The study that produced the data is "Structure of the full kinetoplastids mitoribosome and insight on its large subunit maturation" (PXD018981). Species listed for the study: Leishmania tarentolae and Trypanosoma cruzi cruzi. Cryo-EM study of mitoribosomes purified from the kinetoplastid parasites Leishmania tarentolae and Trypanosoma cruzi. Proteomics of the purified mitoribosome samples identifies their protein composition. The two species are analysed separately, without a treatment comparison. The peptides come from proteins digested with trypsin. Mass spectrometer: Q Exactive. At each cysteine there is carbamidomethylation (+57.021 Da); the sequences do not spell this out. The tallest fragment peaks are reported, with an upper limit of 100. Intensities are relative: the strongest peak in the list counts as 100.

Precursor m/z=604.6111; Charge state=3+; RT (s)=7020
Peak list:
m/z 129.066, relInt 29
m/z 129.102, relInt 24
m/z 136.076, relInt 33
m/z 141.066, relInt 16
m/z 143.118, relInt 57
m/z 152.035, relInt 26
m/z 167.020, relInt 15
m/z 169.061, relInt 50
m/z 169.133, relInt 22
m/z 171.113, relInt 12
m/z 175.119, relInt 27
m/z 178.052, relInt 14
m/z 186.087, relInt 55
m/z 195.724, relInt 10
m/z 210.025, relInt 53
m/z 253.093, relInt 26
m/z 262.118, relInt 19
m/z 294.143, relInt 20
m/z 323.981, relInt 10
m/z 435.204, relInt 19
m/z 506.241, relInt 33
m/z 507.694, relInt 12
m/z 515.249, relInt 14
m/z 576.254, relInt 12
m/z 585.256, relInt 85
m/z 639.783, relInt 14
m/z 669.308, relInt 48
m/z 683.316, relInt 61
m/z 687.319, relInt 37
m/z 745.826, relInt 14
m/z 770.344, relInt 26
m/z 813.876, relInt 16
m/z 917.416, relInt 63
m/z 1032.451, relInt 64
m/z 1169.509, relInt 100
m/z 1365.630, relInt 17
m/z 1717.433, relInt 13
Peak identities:
ion	m/z
imm. Y	136.076
b2-NH3	169.061
y1	175.119
b2	186.087
internal HD	253.093
internal FN	262.118
y3	435.204
y4	506.241
y9-H2O^2+	576.254
y9^2+	585.256
y5	669.308
y11^2+	683.316
b13-H2O^2+	745.826
y6	770.344
y13^2+	813.876
y7	917.416
y8	1032.451
y9	1169.509
y11	1365.630
Rank 1: GQFNPVHDFTYAMER (99%)
Modified residues: none
Precursor neutral mass: 1810.811 Da